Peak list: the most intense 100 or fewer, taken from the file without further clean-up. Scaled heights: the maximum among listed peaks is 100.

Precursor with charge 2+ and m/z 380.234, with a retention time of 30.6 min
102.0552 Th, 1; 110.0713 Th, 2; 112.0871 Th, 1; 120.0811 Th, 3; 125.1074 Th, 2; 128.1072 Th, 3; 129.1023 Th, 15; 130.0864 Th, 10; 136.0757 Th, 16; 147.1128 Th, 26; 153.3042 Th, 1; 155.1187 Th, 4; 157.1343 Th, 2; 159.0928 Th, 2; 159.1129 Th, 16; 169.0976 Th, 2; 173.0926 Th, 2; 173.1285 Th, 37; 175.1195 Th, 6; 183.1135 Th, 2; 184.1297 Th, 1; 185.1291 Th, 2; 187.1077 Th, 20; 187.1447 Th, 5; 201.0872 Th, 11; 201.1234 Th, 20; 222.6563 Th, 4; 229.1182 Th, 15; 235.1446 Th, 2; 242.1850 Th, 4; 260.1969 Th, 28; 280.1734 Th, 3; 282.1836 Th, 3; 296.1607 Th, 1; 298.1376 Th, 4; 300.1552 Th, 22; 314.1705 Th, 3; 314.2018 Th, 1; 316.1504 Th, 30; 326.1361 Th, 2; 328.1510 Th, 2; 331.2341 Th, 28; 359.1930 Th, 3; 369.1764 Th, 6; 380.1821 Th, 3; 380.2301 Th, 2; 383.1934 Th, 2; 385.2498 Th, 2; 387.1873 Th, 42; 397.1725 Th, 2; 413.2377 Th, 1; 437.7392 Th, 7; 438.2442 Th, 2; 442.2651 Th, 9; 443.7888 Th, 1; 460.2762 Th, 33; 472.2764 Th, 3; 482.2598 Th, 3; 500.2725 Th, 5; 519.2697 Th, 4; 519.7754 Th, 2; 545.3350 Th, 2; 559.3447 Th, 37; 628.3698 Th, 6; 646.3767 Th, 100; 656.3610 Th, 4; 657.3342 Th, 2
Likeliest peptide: LSVEALK [almost certain]
Mods: none
Intensity explained: 84%
Bond coverage: 6 of 6
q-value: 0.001
From protein: MICOS complex subunit MIC60 (IMMT, Q16891)
Protein's organism: Homo sapiens
Observed mass: 758.453 Da
Peptide ends: one end was not made by the enzyme
Residues whose order the peaks leave open: none
Assignments:
y6+	646.38
int. SVEA	387.19
y5+	559.34
a2+	173.13
y4+	460.28
int. SVE	316.15
y3+	331.23
y2+	260.20
y1+	147.11
int. VEA	300.16
int. SV	187.11
b2+	201.12
int. SV-CO	159.11
y1-H2O+	129.10
int. VE	229.12
int. EA	201.09
y1-NH3+	130.09
y4-H2O+	442.27
y6-H2O+	628.37
b5+	500.27
y2-H2O+	242.19
int. SVE-H2O	298.14
b3-H2O+	282.18
a5+	472.28
int. EAL	314.17
b5-H2O+	482.26
y5++	280.17
int. AL-CO	157.13
int. AL	185.13
b2-H2O+	183.11
int. EA-CO	173.09
int. SV-H2O	169.10
int. EAL-H2O	296.16
immonium E	102.06
int. VEAL	413.24

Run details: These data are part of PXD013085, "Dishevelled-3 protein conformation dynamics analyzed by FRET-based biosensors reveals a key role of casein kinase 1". The origin of the sample is Homo sapiens. Experimental condition: strain: HEK293; material: immunoprecipitated FLAG-DVL3 gel band from cells; genotype: FLAG-DVL3 overexpression; extract: in-gel trypsin/chymotrypsin digest, unenriched; method: nanoLC-MS/MS DDA HCD, 65 min gradient. The proteins had been digested by trypsin. The technique used to fragment the peptides was HCD.